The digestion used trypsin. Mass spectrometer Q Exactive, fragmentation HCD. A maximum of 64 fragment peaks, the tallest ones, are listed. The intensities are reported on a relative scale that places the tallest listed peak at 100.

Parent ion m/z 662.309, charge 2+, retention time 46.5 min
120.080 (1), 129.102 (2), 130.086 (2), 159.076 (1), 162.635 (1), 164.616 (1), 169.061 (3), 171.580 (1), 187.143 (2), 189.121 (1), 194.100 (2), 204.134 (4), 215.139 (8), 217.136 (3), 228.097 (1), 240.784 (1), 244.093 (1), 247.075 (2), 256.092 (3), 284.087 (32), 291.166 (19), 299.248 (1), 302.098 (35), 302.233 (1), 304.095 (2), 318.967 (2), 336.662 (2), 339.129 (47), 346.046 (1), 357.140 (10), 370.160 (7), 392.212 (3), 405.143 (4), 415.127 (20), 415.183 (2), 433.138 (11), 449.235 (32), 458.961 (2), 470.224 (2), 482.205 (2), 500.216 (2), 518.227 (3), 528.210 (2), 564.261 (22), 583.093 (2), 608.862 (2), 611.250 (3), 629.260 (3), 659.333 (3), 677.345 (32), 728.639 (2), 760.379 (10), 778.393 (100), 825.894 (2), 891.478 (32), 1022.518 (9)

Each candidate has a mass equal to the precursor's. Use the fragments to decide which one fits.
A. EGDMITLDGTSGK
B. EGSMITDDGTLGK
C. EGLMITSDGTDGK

Option A, EGDMITLDGTSGK.

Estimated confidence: 99%
Explained peaks: 778.393 -> y8, 302.098 -> b3, 284.087 -> b3-H2O, 677.345 -> y7, 891.478 -> y9, 449.235 -> y5, 564.261 -> y6, 415.127 -> b4-H2O, 291.166 -> y3, 433.138 -> b4, 760.379 -> y8-H2O, 1022.518 -> y10, 215.139 -> internal-IT, 204.134 -> y2, 405.143 -> a4, 629.260 -> b6-H2O, 392.212 -> y4, 169.061 -> b2-H2O, 659.333 -> y7-H2O, 528.210 -> b5-H2O, 129.102 -> y1-H2O, 187.143 -> internal-IT-CO, 247.075 -> internal-DM, 130.086 -> y1-NH3, 304.095 -> internal-GDM, 159.076 -> a2